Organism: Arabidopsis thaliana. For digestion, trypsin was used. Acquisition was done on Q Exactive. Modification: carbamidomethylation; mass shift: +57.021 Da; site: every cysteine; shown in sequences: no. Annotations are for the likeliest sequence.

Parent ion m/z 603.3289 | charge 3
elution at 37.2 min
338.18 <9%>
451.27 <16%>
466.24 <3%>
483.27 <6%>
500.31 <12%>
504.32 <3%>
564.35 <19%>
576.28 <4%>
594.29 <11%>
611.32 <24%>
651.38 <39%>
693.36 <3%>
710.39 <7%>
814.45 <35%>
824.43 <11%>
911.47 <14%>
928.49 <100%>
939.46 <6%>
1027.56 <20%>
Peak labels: y2 (338.18), y3 (451.27), y4 (564.35), y5 (651.38), y6 (814.45), y7 (928.49), y8 (1027.56), y7-NH3 (911.47), PLASNQ internal (611.32)
Ranked matches: {"GIPLASNQVNYSLIYR": 0.90}
Theoretical neutral mass: 1806.9628 Da
Error: +1.1 ppm
Cleavages seen: 7 of 15
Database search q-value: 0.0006
Precursor neutral mass: 1806.965 Da
Order not shown by the fragments: G1-Q8, Y15-R16